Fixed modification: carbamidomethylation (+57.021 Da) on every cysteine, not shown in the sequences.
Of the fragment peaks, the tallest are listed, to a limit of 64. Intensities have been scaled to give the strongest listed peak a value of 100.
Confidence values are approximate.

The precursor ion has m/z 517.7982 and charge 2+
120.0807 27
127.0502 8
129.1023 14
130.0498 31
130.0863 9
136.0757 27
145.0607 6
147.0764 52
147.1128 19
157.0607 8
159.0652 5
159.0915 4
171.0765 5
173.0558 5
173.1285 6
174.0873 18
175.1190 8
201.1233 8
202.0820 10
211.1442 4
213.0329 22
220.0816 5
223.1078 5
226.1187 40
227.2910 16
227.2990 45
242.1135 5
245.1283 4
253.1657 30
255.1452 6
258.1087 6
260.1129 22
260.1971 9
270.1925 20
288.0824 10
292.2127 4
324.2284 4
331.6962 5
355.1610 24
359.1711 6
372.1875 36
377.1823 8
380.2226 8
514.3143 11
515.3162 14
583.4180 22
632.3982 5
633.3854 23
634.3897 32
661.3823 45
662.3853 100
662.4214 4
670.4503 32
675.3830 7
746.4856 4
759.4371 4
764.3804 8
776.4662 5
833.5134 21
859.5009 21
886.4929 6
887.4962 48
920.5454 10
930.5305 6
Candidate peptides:
* NSYSPLLLK (99%)
Modified residues: none
Molecular formula: C48H79N11O14
Error: +1.0 ppm
Share of listed intensity explained: 19%
Cleavages seen: 6 of 8
Protein: NPC intracellular cholesterol transporter 1 (NPC1, O15118)
Observed mass: 1033.582 Da
Annotated peaks: 670.4503 -> y6, 136.0757 -> imm(Y), 583.4180 -> y5, 833.5134 -> y7, 147.1128 -> y1, 174.0873 -> a2, 129.1023 -> y1-H2O, 202.0820 -> b2, 920.5454 -> y8, 260.1971 -> y2, 130.0863 -> y1-NH3, 292.2127 -> y5++
Probable second peptide in the scan: IRPFFPQQ (2+, m/z 516.78): 147.0764 -> y1, 270.1925 -> b2, 372.1875 -> y3, 514.3143 -> b4, 661.3823 -> b5, 886.4929 -> b7

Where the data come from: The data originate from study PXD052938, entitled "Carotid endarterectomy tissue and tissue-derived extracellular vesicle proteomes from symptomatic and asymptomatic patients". Sample source (organism): Homo sapiens. Protease for the digest: trypsin. The measurements used Orbitrap Exploris 480 as the mass spectrometer and HCD for fragmentation.